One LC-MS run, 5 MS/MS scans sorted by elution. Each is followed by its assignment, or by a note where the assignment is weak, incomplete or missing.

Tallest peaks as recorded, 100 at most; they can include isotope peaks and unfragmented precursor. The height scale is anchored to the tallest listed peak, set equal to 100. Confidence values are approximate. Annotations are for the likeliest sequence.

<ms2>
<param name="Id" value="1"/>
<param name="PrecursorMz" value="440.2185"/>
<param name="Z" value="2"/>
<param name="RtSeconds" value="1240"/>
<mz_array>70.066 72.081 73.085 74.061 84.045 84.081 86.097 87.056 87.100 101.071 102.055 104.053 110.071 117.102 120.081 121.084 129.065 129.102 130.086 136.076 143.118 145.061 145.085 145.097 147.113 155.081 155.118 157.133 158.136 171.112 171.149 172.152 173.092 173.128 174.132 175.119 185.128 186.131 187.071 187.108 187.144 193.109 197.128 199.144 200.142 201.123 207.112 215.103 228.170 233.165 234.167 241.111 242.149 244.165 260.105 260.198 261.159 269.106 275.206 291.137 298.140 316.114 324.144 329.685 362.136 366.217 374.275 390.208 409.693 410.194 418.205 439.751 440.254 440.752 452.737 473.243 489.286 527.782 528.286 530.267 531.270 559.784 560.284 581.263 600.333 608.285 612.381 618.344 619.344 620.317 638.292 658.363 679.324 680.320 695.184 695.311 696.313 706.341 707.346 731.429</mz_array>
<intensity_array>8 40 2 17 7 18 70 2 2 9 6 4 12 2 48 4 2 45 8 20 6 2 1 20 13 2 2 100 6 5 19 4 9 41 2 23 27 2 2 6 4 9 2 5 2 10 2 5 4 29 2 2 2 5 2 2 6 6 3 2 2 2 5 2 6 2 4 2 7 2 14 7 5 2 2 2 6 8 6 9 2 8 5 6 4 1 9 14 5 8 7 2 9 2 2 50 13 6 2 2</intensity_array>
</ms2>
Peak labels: none made
Call: unassigned
Measured neutral mass: 878.422 Da

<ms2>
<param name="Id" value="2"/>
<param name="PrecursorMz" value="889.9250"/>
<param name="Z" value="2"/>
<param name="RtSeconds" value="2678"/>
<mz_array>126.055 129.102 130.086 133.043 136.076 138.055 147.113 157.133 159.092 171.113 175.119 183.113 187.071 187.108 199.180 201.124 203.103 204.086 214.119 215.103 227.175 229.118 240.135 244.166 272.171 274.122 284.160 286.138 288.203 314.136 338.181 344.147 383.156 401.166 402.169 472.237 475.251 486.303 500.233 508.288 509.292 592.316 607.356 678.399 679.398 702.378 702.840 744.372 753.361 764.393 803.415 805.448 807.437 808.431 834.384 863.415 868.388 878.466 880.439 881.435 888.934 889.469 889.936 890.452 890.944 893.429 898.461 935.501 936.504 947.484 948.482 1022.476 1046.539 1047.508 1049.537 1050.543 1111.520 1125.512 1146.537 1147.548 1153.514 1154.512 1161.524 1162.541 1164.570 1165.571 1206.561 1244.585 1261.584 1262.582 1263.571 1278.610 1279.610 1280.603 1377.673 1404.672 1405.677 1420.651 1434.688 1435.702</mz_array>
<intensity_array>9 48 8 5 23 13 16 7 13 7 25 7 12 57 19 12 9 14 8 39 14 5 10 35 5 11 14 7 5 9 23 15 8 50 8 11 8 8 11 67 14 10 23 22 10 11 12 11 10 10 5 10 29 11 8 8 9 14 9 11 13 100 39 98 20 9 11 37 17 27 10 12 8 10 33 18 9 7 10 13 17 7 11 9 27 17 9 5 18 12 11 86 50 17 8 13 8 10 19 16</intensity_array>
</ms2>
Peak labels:
* 136.08 = immonium Y
* 171.11 = internal AV
* 175.12 = y_1
* 187.07 = internal EG
* 187.11 = a_2
* 201.12 = internal VE-CO
* 214.12 = internal VN
* 215.10 = b_2
* 229.12 = internal VE
* 286.14 = internal VEG
* 338.18 = y_2
* 344.15 = b_3
* 383.16 = b_4-H2O
* 401.17 = b_4
* 402.17 = b_4 13C
* 472.24 = a_5
* 500.23 = b_5
* 508.29 = y_4
* 509.29 = y_4 13C
* 607.36 = y_5
* 678.40 = y_6
* 679.40 = y_6 13C
* 807.44 = y_7
* 878.47 = y_8
* 935.50 = y_9
* 936.50 = y_9 13C
* 1049.54 = y_10
* 1050.54 = y_10 13C
* 1146.54 = y_11-H2O
* 1147.55 = y_11-NH3
* 1164.57 = y_11
* 1165.57 = y_11 13C
* 1261.58 = y_12-NH3
* 1262.58 = y_12-NH3 13C
* 1278.61 = y_12
* 1279.61 = y_12 13C
* 1280.60 = y_12 13C2
* 1377.67 = y_13
* 1434.69 = y_14
* 1435.70 = y_14 13C
Call: DVEGVNDNGAEAVGLYR isolated at M+1
Reliability: 99%
Other possibilities: none close
Cleavages seen: 14 of 16 | Measured neutral mass: 1777.835 Da (M+1 peak)

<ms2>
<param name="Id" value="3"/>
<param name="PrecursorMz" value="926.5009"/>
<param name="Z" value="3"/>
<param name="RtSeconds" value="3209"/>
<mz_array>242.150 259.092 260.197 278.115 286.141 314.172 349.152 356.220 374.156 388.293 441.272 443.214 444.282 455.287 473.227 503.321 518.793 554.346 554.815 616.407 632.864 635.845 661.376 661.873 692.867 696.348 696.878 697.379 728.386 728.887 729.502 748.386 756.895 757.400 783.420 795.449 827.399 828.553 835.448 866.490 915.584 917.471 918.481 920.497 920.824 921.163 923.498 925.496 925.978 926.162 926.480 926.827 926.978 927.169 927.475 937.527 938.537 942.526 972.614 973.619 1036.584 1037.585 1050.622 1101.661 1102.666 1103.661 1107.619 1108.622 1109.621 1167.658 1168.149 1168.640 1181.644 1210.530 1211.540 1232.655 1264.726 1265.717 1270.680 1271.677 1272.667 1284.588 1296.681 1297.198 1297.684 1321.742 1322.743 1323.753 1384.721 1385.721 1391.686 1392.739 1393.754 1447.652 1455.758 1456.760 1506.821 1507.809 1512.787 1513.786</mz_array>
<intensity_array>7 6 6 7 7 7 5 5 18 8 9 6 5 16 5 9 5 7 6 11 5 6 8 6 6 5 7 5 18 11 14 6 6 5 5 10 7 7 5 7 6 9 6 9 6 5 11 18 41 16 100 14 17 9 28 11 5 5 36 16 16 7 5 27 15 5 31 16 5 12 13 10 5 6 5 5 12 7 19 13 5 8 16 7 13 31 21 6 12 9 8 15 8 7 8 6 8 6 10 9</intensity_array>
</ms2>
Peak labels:
* 242.15 = internal QI
* 259.09 = internal EE
* 260.20 = y_2
* 278.12 = internal YN
* 314.17 = b_3
* 349.15 = internal AYN
* 388.29 = y_3
* 441.27 = internal VIID
* 443.21 = b_4
* 503.32 = y_4
* 518.79 = b_9^2
* 616.41 = y_5
* 632.86 = y_11^2
* 635.85 = b_11^2
* 661.38 = y_12^2
* 661.87 = y_12^2 13C
* 692.87 = b_12^2
* 728.39 = b_13^2
* 728.89 = b_13^2 13C
* 748.39 = b_14-NH3^2
* 756.90 = b_14^2
* 757.40 = b_14^2 13C
* 795.45 = b_7
* 828.55 = y_7
* 835.45 = y_15^2
* 915.58 = y_8
* 920.50 = prec-NH3^3
* 920.82 = prec-NH3^3 13C
* 921.16 = prec-NH3^3 13C2
* 923.50 = b_8
* 972.61 = y_9
* 973.62 = y_9 13C
* 1036.58 = b_9
* 1037.59 = b_9 13C
* 1101.66 = y_10
* 1102.67 = y_10 13C
* 1103.66 = y_10 13C2
* 1107.62 = b_10
* 1108.62 = b_10 13C
* 1109.62 = b_10 13C2
* 1167.66 = y_21^2
* 1264.73 = y_11
* 1270.68 = b_11
* 1271.68 = b_11 13C
* 1296.68 = y_23^2
* 1321.74 = y_12
* 1322.74 = y_12 13C
* 1323.75 = y_12 13C2
* 1384.72 = b_12
* 1385.72 = b_12 13C
* 1455.76 = b_13
* 1456.76 = b_13 13C
* 1506.82 = y_14
* 1512.79 = b_14
* 1513.79 = b_14 13C
Call: ALEEPVRQIAYNAGYEGSVIIDKLK isolated at M+1
Reliability: 99%
Other possibilities: none close
Cleavages seen: 19 of 24 | Measured neutral mass: 2776.481 Da (M+1 peak)

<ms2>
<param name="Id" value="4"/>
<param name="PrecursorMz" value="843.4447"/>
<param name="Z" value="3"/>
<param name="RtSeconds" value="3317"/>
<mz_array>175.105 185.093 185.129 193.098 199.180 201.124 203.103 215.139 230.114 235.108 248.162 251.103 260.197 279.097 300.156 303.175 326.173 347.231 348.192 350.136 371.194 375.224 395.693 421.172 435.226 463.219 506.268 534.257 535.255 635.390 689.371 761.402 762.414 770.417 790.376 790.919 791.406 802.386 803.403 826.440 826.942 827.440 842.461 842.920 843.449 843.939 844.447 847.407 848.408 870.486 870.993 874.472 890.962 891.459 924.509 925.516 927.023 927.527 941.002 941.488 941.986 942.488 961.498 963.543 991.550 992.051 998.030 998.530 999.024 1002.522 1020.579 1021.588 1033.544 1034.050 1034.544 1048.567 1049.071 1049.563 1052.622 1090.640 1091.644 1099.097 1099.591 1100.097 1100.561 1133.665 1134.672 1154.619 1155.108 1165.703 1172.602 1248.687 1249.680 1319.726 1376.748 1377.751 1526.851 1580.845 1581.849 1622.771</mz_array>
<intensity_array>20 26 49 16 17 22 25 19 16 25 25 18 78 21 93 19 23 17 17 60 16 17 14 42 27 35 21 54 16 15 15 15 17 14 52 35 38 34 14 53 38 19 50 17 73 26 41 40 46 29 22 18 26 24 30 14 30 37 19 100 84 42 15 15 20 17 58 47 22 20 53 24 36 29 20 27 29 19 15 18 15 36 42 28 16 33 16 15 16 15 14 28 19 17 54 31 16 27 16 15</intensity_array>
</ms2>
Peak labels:
* 185.09 = b_2-H2O
* 203.10 = b_2
* 215.14 = y_4-NH3^2
* 248.16 = y_2
* 347.23 = y_3
* 870.49 = y_15^2
* 870.99 = y_15^2 13C
* 924.51 = y_8
* 925.52 = y_8 13C
* 927.02 = y_16^2
* 927.53 = y_16^2 13C
* 991.55 = y_17^2
* 992.05 = y_17^2 13C
* 1048.57 = y_18^2
* 1049.07 = y_18^2 13C
* 1099.10 = y_19^2
* 1099.59 = y_19^2 13C
* 1100.10 = y_19^2 13C2
* 1154.62 = y_20-NH3^2
* 1526.85 = y_13
Call: TTQTNELNVFDVLKYDTVVVTK isolated at M+1
Reliability: 85%
Other possibilities: TTQ(+0.98)TNELNVFDVLKYDTVVVTK (10%)
The 1 Da shift has two readings: isotope or deamidation.
Cleavages seen: 10 of 21 | Measured neutral mass: 2527.312 Da (M+1 peak)

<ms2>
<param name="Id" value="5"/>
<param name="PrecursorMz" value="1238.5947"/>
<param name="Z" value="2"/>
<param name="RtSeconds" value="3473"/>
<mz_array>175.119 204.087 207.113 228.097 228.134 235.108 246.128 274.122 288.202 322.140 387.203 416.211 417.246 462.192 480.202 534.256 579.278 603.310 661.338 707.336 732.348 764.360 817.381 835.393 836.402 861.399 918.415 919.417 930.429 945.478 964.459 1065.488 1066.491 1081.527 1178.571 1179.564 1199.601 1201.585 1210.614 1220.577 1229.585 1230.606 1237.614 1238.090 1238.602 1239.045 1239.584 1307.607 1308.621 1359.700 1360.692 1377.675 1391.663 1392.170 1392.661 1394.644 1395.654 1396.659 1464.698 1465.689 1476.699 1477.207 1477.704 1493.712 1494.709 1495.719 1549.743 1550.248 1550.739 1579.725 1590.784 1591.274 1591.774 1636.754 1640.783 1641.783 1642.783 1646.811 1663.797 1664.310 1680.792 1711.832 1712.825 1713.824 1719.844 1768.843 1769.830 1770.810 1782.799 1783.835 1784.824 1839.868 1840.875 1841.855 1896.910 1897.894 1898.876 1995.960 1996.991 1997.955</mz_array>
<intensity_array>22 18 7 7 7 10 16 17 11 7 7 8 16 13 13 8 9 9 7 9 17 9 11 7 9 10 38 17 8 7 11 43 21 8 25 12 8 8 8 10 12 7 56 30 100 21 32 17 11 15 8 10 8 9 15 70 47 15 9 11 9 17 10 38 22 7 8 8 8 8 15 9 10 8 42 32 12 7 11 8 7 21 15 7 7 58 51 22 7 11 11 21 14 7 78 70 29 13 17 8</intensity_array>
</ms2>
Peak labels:
* 175.12 = y_1
* 207.11 = a_2
* 228.13 = internal AVG
* 235.11 = b_2
* 288.20 = y_2
* 322.14 = b_3
* 417.25 = y_3
* 462.19 = b_5-H2O
* 480.20 = b_5
* 579.28 = b_6
* 603.31 = y_5
* 707.34 = b_8
* 732.35 = y_6
* 764.36 = b_9
* 817.38 = b_10-H2O
* 835.39 = b_10
* 836.40 = b_10 13C
* 861.40 = y_7
* 918.42 = y_8
* 919.42 = y_8 13C
* 964.46 = b_11-H2O
* 1065.49 = y_9
* 1066.49 = y_9 13C
* 1081.53 = b_12
* 1178.57 = y_10
* 1229.59 = prec-NH3^2
* 1238.09 = prec^2
* 1238.60 = prec^2 13C
* 1307.61 = y_11
* 1308.62 = y_11 13C
* 1394.64 = y_12
* 1395.65 = y_12 13C
* 1396.66 = y_12 13C2
* 1476.70 = y_13-NH3
* 1477.70 = y_13-NH3 13C
* 1493.71 = y_13
* 1494.71 = y_13 13C
* 1495.72 = y_13 13C2
* 1640.78 = y_14
* 1641.78 = y_14 13C
* 1642.78 = y_14 13C2
* 1711.83 = y_15
* 1712.83 = y_15 13C
* 1713.82 = y_15 13C2
* 1768.84 = y_16
* 1839.87 = y_17
* 1840.88 = y_17 13C
* 1896.91 = y_18
* 1995.96 = y_19
Call: AYSSAVGAGAFVSEIFGEEADELR isolated at M+1
Reliability: 99%
Other possibilities: none close
Cleavages seen: 20 of 23 | Measured neutral mass: 2475.175 Da (M+1 peak)

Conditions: Protease used: trypsin.